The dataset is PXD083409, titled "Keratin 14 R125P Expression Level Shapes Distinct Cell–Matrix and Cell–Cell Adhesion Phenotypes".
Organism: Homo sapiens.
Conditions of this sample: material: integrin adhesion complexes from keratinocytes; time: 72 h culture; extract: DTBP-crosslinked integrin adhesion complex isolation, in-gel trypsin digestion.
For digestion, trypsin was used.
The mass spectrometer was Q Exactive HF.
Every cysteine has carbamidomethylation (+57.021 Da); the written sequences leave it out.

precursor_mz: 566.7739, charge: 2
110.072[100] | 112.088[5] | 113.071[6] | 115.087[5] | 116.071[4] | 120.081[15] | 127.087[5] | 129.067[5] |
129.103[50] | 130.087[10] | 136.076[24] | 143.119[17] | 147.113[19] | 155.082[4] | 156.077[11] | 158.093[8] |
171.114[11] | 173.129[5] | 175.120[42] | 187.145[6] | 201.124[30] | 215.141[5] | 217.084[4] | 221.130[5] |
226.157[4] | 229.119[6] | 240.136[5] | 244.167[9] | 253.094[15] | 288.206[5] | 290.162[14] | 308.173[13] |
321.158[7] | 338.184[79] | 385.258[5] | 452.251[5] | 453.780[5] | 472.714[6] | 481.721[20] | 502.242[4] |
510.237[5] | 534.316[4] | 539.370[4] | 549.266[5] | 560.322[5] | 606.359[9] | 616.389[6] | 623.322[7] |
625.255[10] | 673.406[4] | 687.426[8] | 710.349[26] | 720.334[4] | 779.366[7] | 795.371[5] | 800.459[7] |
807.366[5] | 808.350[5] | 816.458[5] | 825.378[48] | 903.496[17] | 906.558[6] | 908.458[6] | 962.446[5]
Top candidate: GIHN[+0.9840]SIGDYR
ID confidence: 99%
Modifications: deamidation on N4
Error: +2.1 ppm
Share of listed intensity explained: 62%
Backbone bonds with an ion: 7 of 9
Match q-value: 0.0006
Source protein: Desmoplakin (DSP, P15924)
Location: 223-232
Species: Homo sapiens
Neutral mass: 1131.533 Da
Peak identities: 110.07 Imm-H, 338.18 y2, 825.38 y7, 175.12 y1, 201.12 SI internal, 710.35 y6, 136.08 Imm-Y, 481.72 y8++, 143.12 a2, 253.09 HN[+0.9840] internal, 290.16 b3-H2O, 308.17 b3, 171.11 b2, 158.09 y1-NH3, 623.32 b6, 321.16 y2-NH3, 472.71 y8-H2O++, 173.13 SI-CO internal, 808.35 y7-NH3, 962.45 y8, 795.37 b8, 807.37 y7-H2O, 112.09 Imm-R-NH3, 510.24 b5